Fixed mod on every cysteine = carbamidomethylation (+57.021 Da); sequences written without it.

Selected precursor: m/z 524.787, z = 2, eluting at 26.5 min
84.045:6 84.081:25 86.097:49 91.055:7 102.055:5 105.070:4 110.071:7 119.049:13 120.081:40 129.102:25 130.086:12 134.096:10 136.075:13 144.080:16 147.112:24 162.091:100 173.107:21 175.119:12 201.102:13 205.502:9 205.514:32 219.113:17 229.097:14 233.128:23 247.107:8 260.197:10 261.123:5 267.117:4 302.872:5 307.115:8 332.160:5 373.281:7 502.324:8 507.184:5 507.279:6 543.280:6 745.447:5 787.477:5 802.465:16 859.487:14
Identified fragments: 147.112 is y1 +K; 260.197 is y2 +L; 373.281 is y3 +L; 502.324 is y4 +E; 745.447 is y7 +GSV; 802.465 is y8 +G; 859.487 is y9 +G; 247.107 is b2 +[+42.0106]-FG; 129.102 is y1-H2O; 130.086 is y1-NH3; 229.097 is b2-H2O; 162.091 is a1; 219.113 is a2; 84.045 is immonium E-H2O; 84.081 is immonium K-NH3; 86.097 is immonium L/I; 102.055 is immonium E; 120.081 is immonium F
Proposed sequence: [+42.0106]-FGGGSVELLK
Certainty: good
Mods: acetylation on the N-terminus | Calculated mass: 1047.5601 Da | Bond coverage: 7 of 9 | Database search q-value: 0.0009 | Source protein: Trifunctional enzyme subunit alpha, mitochondrial (Hadha, Q8BMS1) | Measured neutral mass: 1047.559 Da

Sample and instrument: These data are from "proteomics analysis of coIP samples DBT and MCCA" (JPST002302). Source species: Mus musculus. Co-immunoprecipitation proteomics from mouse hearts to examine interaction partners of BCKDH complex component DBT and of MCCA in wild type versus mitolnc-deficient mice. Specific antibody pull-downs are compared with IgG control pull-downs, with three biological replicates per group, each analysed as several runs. The peptides result from digestion with trypsin. MS2 spectra: HCD, acquired on Q Exactive.